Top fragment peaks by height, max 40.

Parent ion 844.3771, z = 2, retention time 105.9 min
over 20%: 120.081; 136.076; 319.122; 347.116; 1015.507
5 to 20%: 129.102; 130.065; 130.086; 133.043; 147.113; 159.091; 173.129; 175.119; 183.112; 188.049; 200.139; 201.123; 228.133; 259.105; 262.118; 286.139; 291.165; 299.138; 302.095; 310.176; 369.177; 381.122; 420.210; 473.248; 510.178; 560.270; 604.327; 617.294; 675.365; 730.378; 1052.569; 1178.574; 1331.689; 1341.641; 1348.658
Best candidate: C[Carbamidomethyl]WYYGLDLGSYYK (99%)
PTMs: carbamidomethylation on C1; Molecular formula: C81H106N16O22S; Error: +0.5 ppm; Backbone bonds with an ion: 8 of 12; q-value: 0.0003; Measured neutral mass: 1686.740 Da; Residues whose order the peaks leave open: C1-W2, G5-D7, S10-Y11
Labelled peaks: y1-H2O (129.10); y1-NH3 (130.09); a1 (133.04); imm(Y) (136.08); y1 (147.11); imm(W) (159.09); int. GLD (286.14); y2 (310.18); a2 (319.12); b2 (347.12); b3 (510.18); y4 (560.27); y5 (617.29); y6 (730.38); y9 (1015.51); y10 (1178.57); y11 (1341.64)

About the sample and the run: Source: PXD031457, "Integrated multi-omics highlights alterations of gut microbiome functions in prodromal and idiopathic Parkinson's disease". Sample details: organism: human gut metagenome; material: feces. The proteins had been digested by trypsin. Spectra were acquired on Q Exactive HF.